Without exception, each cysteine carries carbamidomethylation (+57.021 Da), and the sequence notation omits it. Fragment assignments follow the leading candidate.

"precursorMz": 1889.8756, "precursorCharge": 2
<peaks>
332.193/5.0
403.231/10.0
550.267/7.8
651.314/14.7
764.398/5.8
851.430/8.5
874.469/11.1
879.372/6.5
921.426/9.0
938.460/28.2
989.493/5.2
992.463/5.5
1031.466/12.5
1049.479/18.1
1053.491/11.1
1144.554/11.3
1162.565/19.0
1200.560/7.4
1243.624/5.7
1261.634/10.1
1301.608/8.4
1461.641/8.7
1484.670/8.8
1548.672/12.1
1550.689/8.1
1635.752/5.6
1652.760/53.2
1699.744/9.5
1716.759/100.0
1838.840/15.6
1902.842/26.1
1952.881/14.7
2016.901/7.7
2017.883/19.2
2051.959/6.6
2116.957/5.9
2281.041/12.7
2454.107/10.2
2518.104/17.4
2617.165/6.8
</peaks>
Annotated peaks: 332.193 -> y3, 403.231 -> y4, 550.267 -> y5, 651.314 -> y6, 764.398 -> y7, 851.430 -> y8, 874.469 -> y9-CH4SO, 921.426 -> b8, 938.460 -> y9, 989.493 -> y10-CH4SO, 1031.466 -> b9-H2O, 1049.479 -> b9, 1053.491 -> y10, 1144.554 -> b10-H2O, 1162.565 -> b10, 1200.560 -> y11, 1243.624 -> b11-H2O, 1261.634 -> b11, 1301.608 -> y12, 1461.641 -> y13, 1484.670 -> y14-CH4SO, 1548.672 -> y14, 1652.760 -> y16-CH4SO, 1699.744 -> y16-NH3, 1716.759 -> y16, 1838.840 -> y17-CH4SO, 1902.842 -> y17, 1952.881 -> y18-CH4SO, 2016.901 -> y18, 2051.959 -> y19-CH4SO
Peptide: GILEYTEDQIVSSDIVNWPASCTFDSSLTM(ox)AQGK - almost certain
Modifications: oxidation on M30
Elemental formula: C163H252N40O59S2
Share of listed intensity explained: 83%
Backbone bonds with an ion: 19 of 33
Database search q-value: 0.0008
Protein: Glyceraldehyde-3-phosphate dehydrogenase 2 (gap2, A0ABY3Z951)
Position in protein: 272-305
Stretches of unproven order: G1-D8, S12-V16, P19-A20, Q32-K34

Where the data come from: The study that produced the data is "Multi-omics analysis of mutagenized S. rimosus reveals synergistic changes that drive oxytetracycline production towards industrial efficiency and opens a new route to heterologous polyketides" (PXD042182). The sample analysed here came from Streptomyces rimosus subsp. rimosus. Recorded for this sample: material: cells. The protease used was trypsin. Spectra were acquired on Q Exactive HF. Peaks come from MaxQuant's processed lists, in which most multiply charged fragments are given as 1+.